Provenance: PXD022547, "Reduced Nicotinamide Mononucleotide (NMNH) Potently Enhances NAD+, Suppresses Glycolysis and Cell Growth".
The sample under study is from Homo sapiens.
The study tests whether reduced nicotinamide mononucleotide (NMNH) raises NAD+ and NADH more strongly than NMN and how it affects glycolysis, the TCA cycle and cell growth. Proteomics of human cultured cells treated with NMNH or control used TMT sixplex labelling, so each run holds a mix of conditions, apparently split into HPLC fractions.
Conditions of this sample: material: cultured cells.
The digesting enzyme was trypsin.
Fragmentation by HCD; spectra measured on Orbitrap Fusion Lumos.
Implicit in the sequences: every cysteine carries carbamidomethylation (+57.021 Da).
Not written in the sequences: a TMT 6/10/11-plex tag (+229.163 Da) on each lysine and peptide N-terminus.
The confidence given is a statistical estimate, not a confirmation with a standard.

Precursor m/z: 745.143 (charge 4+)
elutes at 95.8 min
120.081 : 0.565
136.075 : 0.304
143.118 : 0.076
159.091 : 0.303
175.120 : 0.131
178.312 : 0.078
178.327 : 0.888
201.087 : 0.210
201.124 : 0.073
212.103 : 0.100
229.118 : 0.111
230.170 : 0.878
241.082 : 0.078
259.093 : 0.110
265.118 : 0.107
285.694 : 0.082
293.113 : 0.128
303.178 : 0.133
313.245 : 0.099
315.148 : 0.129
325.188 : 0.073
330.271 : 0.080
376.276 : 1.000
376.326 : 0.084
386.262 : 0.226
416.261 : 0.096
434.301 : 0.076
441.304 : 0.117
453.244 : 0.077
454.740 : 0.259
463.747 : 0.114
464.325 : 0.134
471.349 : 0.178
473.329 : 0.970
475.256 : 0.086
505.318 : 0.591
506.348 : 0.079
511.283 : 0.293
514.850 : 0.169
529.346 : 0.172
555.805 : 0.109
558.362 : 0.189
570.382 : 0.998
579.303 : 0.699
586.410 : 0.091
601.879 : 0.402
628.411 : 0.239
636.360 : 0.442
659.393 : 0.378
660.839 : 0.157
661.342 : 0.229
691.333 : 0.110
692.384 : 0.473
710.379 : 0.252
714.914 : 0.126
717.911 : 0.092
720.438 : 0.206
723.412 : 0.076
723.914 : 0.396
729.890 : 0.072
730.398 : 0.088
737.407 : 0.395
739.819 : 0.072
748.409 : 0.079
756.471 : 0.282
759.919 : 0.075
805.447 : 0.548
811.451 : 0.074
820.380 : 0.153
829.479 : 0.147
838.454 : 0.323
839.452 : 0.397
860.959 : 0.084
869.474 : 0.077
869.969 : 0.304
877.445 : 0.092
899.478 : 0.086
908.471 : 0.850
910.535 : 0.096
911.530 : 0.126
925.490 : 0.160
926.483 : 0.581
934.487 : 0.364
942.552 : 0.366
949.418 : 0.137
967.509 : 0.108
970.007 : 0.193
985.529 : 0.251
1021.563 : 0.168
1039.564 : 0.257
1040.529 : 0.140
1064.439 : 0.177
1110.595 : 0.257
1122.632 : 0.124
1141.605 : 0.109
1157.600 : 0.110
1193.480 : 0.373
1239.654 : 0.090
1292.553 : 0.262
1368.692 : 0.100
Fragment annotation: 120.08 (F immonium), 136.08 (Y immonium), 201.09 (int AE), 201.12 (int SL), 229.12 (int DL), 230.17 (intact tag), 241.08 (int EE-H2O), 259.09 (int EE), 265.12 (int EY-CO), 285.69 (y3++), 293.11 (int EY), 376.28 (y1), 464.33 (y4++), 473.33 (y2), 514.85 (y5++), 558.36 (y6++), 570.38 (y3), 579.30 (b3), 601.88 (y7++), 659.39 (y8++), 692.38 (b4), 714.91 (y9-H2O++), 723.91 (y9++), 805.45 (y10++), 811.45 (a5), 839.45 (b5), 860.96 (y11-H2O++), 869.97 (y11++), 908.47 (b6-H2O), 925.49 (y12-H2O++), 926.48 (b6), 934.49 (y12++), 970.01 (y13++), 1021.56 (b7-H2O), 1039.56 (b7), 1110.60 (b8), 1239.65 (b9), 1368.69 (b10)
Likeliest peptide: FSDLFSLAEEYEDSSTKPPK (confidence 0.99)
Modified residues: only the fixed ones | Elemental formula: C127[13C]12H212N25[15N]3O43 | Backbone bonds with an ion: 17 of 19 | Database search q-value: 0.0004 | Source protein: Integrator complex subunit 3 (INTS3, Q68E01) | Species: Homo sapiens | Order taken from the database: F1-D3